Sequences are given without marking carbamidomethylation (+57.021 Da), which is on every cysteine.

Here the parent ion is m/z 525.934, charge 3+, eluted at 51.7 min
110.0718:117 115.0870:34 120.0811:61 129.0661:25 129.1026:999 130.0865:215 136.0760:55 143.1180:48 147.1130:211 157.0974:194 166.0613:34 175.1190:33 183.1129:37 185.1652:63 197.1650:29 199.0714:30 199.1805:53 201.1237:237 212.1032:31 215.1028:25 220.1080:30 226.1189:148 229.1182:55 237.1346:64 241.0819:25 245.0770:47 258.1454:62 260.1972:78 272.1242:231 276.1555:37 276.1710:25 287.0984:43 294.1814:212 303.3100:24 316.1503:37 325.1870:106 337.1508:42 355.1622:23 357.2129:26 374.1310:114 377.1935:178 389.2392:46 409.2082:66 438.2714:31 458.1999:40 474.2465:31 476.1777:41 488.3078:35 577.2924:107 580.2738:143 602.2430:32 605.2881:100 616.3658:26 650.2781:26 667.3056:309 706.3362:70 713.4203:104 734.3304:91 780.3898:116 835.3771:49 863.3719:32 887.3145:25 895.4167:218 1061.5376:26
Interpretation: RYGPMEEPQVIEK (prob. 99%)
Bonds covered: 10 of 12
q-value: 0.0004
Source protein: Phospholipid hydroperoxide glutathione peroxidase GPX4 (Gpx4, O70325)
Protein positions: 179-191
Peak labels:
110.0718 117 unassigned
115.0870 34 unassigned
120.0811 61 unassigned
129.0661 25 unassigned
129.1026 999 y(1)-H2O
130.0865 215 y(1)-NH3
136.0760 55 immonium Y
143.1180 48 unassigned
147.1130 211 y(1)
157.0974 194 unassigned
166.0613 34 unassigned
175.1190 33 unassigned
183.1129 37 unassigned
185.1652 63 unassigned
197.1650 29 unassigned
199.0714 30 unassigned
199.1805 53 unassigned
201.1237 237 unassigned
212.1032 31 unassigned
215.1028 25 unassigned
220.1080 30 unassigned
226.1189 148 unassigned
229.1182 55 unassigned
237.1346 64 unassigned
241.0819 25 unassigned
245.0770 47 unassigned
258.1454 62 y(2)-H2O
260.1972 78 unassigned
272.1242 231 unassigned
276.1555 37 y(2)
276.1710 25 unassigned
287.0984 43 unassigned
294.1814 212 unassigned
303.3100 24 unassigned
316.1503 37 unassigned
325.1870 106 PQV internal
337.1508 42 EPQ-H2O internal
355.1622 23 EPQ internal
357.2129 26 y(6)++
374.1310 114 unassigned
377.1935 178 b(3)
389.2392 46 y(3)
409.2082 66 unassigned
438.2714 31 PQVI internal
458.1999 40 unassigned
474.2465 31 b(4)
476.1777 41 unassigned
488.3078 35 y(4)
577.2924 107 a(5)
580.2738 143 unassigned
602.2430 32 unassigned
605.2881 100 b(5)
616.3658 26 y(5)
650.2781 26 unassigned
667.3056 309 unassigned
706.3362 70 b(12)-H2O++
713.4203 104 y(6)
734.3304 91 b(6)
780.3898 116 unassigned
835.3771 49 a(7)
863.3719 32 b(7)
887.3145 25 unassigned
895.4167 218 unassigned
1061.5376 26 unassigned
Another precursor seems to contribute: GVDLSGNDFK [z=2] - b(2) 157.0974, b(3) 272.1242, y(2) 294.1814, y(3) 409.2082, y(5) 580.2738, y(6) 667.3056, y(7) 780.3898, y(8) 895.4167

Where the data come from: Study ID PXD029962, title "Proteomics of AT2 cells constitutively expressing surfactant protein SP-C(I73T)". Sample source (organism): Mus musculus. Sample conditions: strain: C57BL/6J; material: isolated lung alveolar type 2 cells; genotype: wild type (WT/CreERT). Protein cleavage by trypsin. Recorded with HCD fragmentation (instrument: Q Exactive HF).